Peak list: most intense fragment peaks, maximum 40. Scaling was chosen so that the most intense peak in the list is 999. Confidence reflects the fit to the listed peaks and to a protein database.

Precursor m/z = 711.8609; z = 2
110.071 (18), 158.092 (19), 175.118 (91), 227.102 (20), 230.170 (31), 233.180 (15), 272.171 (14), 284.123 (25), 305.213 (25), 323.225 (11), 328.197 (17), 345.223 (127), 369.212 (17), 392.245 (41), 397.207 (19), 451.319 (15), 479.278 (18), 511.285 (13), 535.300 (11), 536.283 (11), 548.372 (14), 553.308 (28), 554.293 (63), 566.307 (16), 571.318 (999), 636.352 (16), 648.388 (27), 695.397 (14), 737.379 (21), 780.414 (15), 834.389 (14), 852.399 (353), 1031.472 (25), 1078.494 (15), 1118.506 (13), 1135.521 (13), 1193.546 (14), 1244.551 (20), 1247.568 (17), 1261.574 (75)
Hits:
1. [TMTpro]-SSSGGGDPEGLR	0.99
Modified residues: a TMTpro tag on the N-terminus
Share of listed intensity explained: 84%
Bond coverage: 8 of 11
Protein: Monofunctional C1-tetrahydrofolate synthase, mitochondrial (Mthfd1l, Q3V3R1)
Location: 36-47
Taxon: Mus musculus
Neutral mass: 1421.707 Da
Termini: one end was not made by the enzyme
Peak labels: y(1)-17 158.092, y(1) 175.118, internal PE 227.102, internal PEG 284.123, cleaved tag 305.213, y(3)-17 328.197, y(3) 345.223, b(1) 392.245, internal PEGL 397.207, b(2) 479.278, y(5)-18 553.308, y(5)-17 554.293, b(3) 566.307, y(5) 571.318, b(6) 737.379, b(7)-18 834.389, b(7) 852.399, y(11) 1031.472, b(9) 1078.494, b(10) 1135.521

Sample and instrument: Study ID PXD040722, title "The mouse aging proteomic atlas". The sample analysed here came from Mus musculus. Sample details: strain: C57BL/6J; genotype: wild type; mixed in run: ages 6, 15, 24 and 30 months. The digest was prepared with trypsin. Acquisition was done on Orbitrap Fusion Lumos.